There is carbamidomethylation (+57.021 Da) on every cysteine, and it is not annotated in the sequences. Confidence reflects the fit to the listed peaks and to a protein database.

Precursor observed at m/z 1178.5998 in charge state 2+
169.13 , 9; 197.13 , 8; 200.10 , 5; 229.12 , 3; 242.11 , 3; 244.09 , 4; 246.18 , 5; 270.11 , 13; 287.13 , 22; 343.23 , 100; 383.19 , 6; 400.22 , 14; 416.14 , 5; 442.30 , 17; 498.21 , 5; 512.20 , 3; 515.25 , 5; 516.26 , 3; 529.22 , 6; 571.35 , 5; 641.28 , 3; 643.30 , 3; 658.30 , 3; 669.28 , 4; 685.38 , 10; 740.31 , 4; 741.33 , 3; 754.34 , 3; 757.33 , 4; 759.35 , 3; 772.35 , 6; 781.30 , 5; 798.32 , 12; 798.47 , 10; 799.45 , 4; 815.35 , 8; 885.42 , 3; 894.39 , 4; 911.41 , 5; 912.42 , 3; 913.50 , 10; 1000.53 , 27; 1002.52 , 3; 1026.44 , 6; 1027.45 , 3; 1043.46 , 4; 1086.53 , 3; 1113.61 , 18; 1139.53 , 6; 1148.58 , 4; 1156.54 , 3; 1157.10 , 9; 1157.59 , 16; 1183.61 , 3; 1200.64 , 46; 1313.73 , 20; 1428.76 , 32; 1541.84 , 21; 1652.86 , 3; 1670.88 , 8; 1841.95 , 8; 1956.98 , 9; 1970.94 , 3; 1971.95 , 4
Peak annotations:
y2 246.18
y3 343.23
y4 442.30
y5 571.35
y6 685.38
y7 798.47
y8 913.50
y9 1000.53
y10 1113.61
y11 1200.64
y12 1313.73
y13 1428.76
y14 1541.84
y15 1670.88
y17 1841.95
y18 1956.98
b2 287.13
b3 400.22
b4 515.25
b7 815.35
b9 1043.46
b10 1156.54
y11-NH3 1183.61
y15-H2O 1652.86
b2-NH3 270.11
b3-NH3 383.19
b4-NH3 498.21
b6-NH3 669.28
b7-NH3 798.32
b8-NH3 911.41
b9-NH3 1026.44
b10-NH3 1139.53
VP-CO internal 169.13
VP internal 197.13
LD internal 229.12
NE internal 244.09
DGNE internal 416.14
Assignment: [+43.0058]-DKLDGNELDLSLSDLNEVPVK (prob. 98%)
Chemical formula: C100H166N26O39
Precursor mass error: +1.9 ppm
Organism: Homo sapiens
Precursor neutral mass: 2355.185 Da
Order not shown by the fragments: D1-K2, G5-N6, V20-K21

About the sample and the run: The sample derives from Homo sapiens. Experimental condition: strain: LoVo. The peptides come from proteins digested with trypsin. Precursor fragmentation: HCD.